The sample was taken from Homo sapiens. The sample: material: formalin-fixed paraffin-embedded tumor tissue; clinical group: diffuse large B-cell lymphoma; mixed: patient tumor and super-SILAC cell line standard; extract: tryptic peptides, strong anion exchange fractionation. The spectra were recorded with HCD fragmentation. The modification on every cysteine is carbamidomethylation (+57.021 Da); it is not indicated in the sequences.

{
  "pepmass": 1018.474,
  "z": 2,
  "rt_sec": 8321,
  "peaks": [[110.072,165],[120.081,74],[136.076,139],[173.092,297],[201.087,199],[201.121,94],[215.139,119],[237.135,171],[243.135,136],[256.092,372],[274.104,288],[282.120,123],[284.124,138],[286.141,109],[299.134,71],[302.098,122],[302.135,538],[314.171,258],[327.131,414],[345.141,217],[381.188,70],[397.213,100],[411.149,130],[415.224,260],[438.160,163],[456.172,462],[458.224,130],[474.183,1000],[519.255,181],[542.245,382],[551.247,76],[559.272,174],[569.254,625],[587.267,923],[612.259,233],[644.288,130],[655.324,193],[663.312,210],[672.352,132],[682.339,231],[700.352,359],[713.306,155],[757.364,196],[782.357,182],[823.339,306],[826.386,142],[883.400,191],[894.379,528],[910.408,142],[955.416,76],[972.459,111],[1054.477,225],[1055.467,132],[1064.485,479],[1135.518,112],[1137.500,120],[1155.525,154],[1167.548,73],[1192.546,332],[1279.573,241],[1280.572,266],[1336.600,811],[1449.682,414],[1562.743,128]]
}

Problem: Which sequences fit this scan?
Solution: GDTAEILGSGAGIACGSHVTY, probability 0.99

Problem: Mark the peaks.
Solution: 519.26 y4; 663.31 y6 +GS; 823.34 y7 +C; 894.38 y8 +A; 1064.49 y10 +GI; 1135.52 y11 +A; 1192.55 y12 +G; 1279.57 y13 +S; 1336.60 y14 +G; 1449.68 y15 +L; 274.10 b3 +GDT; 345.14 b4 +A; 474.18 b5 +E; 587.27 b6 +I; 700.35 b7 +L; 757.36 b8 +G; 972.46 b11 +SGA; 256.09 b3-H2O; 327.13 b4-H2O; 456.17 b5-H2O; 569.25 b6-H2O; 682.34 b7-H2O; 826.39 b9-H2O; 559.27 a6; 173.09 internal TA; 201.09 internal AE; 201.12 internal VT; 215.14 internal EI-CO; 237.14 internal HV; 243.14 internal EI; 282.12 internal GSH; 284.12 internal TAE-H2O; 302.14 internal TAE; 314.17 internal AEI; 381.19 internal GSHV; 110.07 immonium H; 136.08 immonium Y; 1280.57 y13 13C